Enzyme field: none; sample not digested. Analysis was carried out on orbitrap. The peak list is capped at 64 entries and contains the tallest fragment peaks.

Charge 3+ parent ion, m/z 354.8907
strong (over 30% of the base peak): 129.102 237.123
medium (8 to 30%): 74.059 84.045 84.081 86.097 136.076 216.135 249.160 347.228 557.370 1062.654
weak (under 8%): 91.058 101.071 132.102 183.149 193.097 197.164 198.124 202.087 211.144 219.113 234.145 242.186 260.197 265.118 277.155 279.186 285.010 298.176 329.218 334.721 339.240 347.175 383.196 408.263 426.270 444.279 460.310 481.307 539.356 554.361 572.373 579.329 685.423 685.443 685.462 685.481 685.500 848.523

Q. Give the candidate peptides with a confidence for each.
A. TYIKPISKL, firm, 99%

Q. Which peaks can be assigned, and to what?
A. {"74.059": "a(1)", "84.081": "imm. K-17", "86.097": "imm. L/I", "132.102": "y(1)", "136.076": "imm. Y", "183.149": "PI-28 internal", "198.124": "SK-18 internal", "211.144": "PI internal", "216.135": "SK internal", "237.123": "a(2)", "242.186": "y(2)-18", "249.160": "YI-28 internal", "260.197": "y(2)", "265.118": "b(2)", "277.155": "YI internal", "279.186": "y(5)(2+)", "298.176": "PIS internal", "329.218": "y(3)-18", "334.721": "y(6)-17(2+)", "339.240": "IKP internal", "347.228": "y(3)", "426.270": "KPIS internal", "460.310": "y(4)", "481.307": "y(8)(2+)", "539.356": "y(5)-18", "557.370": "y(5)", "685.462": "y(6)", "1062.654": "precursor"}

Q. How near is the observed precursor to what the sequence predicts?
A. Against the calculated m/z of 354.8901, the error is +1.7 ppm.

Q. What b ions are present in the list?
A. b2.

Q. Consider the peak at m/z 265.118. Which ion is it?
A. That peak, m/z 265.118, is b(2): the first 2 residues (TY), charge 1+.

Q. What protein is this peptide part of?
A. Unconventional myosin-Va (MYO5A, Q9Y4I1), residues 386 to 394.